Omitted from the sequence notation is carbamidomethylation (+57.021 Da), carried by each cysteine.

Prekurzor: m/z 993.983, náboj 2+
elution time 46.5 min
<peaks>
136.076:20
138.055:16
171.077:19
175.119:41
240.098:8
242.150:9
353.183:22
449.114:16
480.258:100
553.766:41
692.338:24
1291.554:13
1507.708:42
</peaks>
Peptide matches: {"(-17.03)-QQLQVVSDREEPDAAYR": 0.90}
Modified residues: cyclisation to pyroglutamate on the N-terminus; Calculated monoisotopic mass: 1985.9443 Da; Matched intensity: 86%; Source protein: Chondroitin sulfate proteoglycan 4 (CSPG4, F6T201); Measured neutral mass: 1985.951 Da; Order taken from the database: Q1-Q2, Q4-D8, R9-E11, P12-D13, A14-Y16
Identified fragments: [(175.12, "y1"), (480.26, "y4"), (692.34, "y6"), (553.77, "y9++"), (240.10, "b2"), (353.18, "b3"), (1507.71, "b13"), (1291.55, "y11-NH3"), (242.15, "QL internal"), (136.08, "immonium Y")]

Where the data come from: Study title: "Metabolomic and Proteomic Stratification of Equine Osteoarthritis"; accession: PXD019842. Sampled organism(s): Equus caballus. Recorded for this sample: material: synovial fluid; extract: ProteoMiner depleted. Digestion was done with trypsin. The spectra were recorded on Q Exactive.